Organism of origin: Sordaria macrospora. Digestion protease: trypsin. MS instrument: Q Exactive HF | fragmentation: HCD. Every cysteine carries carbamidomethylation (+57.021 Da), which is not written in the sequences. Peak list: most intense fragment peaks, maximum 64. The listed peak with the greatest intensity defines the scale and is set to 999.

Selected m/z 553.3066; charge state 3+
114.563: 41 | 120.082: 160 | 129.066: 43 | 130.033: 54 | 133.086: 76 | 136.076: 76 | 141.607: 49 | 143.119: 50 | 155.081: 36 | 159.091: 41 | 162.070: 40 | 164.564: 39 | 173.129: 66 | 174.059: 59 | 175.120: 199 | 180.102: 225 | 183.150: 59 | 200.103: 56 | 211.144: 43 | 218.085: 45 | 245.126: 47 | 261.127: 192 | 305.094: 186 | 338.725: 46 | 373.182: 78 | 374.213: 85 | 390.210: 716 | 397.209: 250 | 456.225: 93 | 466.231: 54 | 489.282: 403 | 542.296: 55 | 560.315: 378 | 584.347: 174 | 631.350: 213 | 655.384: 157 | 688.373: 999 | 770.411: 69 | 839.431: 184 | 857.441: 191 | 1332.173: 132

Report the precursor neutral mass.
First m/z − 1.00728, then × 3: 1656.898 Da.

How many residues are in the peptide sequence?
A total of 17 residues.

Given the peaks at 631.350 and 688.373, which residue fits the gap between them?
Measured gap 57.023 versus residue mass 57.021: a match to glycine (G).

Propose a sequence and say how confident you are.
IM(ox)LPLADSLGAAVGASR
How sure: 99%
Also possible: n/a

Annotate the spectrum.
175.120: y1, 390.210: y4, 489.282: y5, 560.315: y6, 631.350: y7, 688.373: y8, 261.127: b2, 374.213: b3, 584.347: b5, 655.384: b6, 770.411: b7, 857.441: b8, 245.126: y2-NH3, 373.182: y4-NH3, 839.431: b8-H2O, 129.066: internal-GA, 183.150: internal-LP-CO, 200.103: internal-GAA, 211.144: internal-LP, 397.209: internal-PLAD